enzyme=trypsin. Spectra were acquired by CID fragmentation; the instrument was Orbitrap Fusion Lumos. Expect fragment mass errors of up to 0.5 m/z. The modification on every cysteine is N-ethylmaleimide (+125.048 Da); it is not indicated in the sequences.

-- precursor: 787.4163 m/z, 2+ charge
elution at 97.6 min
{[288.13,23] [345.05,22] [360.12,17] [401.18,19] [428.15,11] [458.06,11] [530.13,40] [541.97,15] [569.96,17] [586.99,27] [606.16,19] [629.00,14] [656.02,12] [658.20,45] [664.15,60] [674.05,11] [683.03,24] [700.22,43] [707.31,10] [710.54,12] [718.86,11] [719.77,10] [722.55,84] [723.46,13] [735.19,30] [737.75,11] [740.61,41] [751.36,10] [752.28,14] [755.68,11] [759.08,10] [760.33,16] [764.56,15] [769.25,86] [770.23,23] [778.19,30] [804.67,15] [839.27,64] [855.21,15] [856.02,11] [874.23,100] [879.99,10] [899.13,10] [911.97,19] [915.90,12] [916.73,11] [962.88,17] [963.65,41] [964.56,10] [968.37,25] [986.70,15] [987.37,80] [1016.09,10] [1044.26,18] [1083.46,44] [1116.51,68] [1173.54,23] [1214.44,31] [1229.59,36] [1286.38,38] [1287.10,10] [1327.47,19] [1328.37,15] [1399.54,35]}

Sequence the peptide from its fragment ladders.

From precursor m/z 787.4163 and charge 2+, the neutral mass comes to 1572.818 Da.

The y series goes from the C-terminus, and its starting value is water plus a proton (19.018):
y2 288.13: +269.11 = perhaps L/I + R (order unknown)
y3 401.18: +113.05 = L/I
y4 530.13: +128.95 = E
y5 658.20: +128.07 = K/Q
y7 874.23: +216.03 = perhaps D + T, or E + S (order unknown)
y8 987.37: +113.14 = L/I
y9 1116.51: +129.14 = E
y10 1229.59: +113.08 = L/I
From: last y ion; to: whole peptide (MH+); difference: 344.24 = a gap that this step does not resolve

b ladder, read from the N-terminal end, beginning with a proton (1.007):
b? 345.05: +344.04 = a gap that this step does not resolve
b? 458.06: +113.01 = L/I
b? 586.99: +128.93 = E
b? 700.22: +113.23 = L/I
b? 1044.26: +344.04 = a gap that this step does not resolve
b? 1173.54: +129.28 = E
b? 1286.38: +112.84 = L/I
b? 1399.54: +113.16 = L/I
Delta (MH+ - H2O - last b): 156.27 = R

Combined: [344.04 Da]LEL[216.03 Da](K/Q)ELLR. These steps give only the mass of each gap. Leu and Ile weigh the same, so both are written L.

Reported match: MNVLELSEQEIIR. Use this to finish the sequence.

Gap 344.04 -> MNV (344.152)
Gap 216.03 -> SE (216.075)
The peptide's calculated mass is 1572.818 Da.

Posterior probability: 0.99
Peaks accounted for: 288.13 (y_2), 345.05 (b_3), 401.18 (y_3), 458.06 (b_4), 530.13 (y_4), 569.96 (b_5-NH3), 586.99 (b_5), 658.20 (y_5), 683.03 (b_6-NH3), 700.22 (b_6), 769.25 (b_7-H2O), 778.19 (parent-H2O^2), 874.23 (y_7), 899.13 (b_8-NH3), 987.37 (y_8), 1044.26 (b_9), 1116.51 (y_9), 1173.54 (b_10), 1229.59 (y_10), 1286.38 (b_11), 1399.54 (b_12)